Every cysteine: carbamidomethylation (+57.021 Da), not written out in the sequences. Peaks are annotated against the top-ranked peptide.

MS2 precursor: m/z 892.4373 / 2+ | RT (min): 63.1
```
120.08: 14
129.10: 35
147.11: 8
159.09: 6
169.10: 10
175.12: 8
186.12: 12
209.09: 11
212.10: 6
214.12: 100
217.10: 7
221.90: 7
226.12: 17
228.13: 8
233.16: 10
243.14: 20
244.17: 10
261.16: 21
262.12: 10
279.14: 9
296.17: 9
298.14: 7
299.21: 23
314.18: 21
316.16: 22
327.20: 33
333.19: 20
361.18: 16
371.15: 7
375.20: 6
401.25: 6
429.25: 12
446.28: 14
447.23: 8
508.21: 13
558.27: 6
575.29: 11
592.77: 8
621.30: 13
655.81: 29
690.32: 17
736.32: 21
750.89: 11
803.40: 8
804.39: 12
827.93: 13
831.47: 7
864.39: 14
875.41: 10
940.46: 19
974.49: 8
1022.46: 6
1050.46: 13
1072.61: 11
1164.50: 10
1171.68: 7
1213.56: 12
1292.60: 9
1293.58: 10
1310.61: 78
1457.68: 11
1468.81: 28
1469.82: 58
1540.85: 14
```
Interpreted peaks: 147.11: y1 +K; 261.16: y2 +N; 447.23: y3 +W; 575.29: y4 +Q; 690.32: y5 +D; 803.40: y6 +I; 940.46: y7 +H; 1213.56: y10 +GTD; 1310.61: y11 +P; 655.81: y11^2; 1457.68: y12 +F; 214.12: b3 +GGV; 327.20: b4 +L; 129.10: y1-H2O; 243.14: y2-H2O; 558.27: y4-NH3; 1292.60: y11-H2O; 1293.58: y11-NH3; 186.12: a3; 299.21: a4; 371.15: int PGTD; 508.21: int PGTDH; 621.30: int PGTDHI; 120.08: imm(F); 159.09: imm(W)
Proposed sequence: GGVLFPGTDHIDQWNK (prob. 0.99)
PTMs: none
Precursor mass error: -5.0 ppm
Share of listed intensity explained: 51%
Bonds covered: 11 of 15
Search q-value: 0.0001
Observed mass: 1782.860 Da
Residues whose order the peaks leave open: G1-V3, G7-D9

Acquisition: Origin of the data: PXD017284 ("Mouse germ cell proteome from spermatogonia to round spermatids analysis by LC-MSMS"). Biological source: Mus musculus. The sample: material: male germ cells; fraction: fraction 3. Enzyme: trypsin. Fragment spectra were generated by HCD and measured on Q Exactive HF.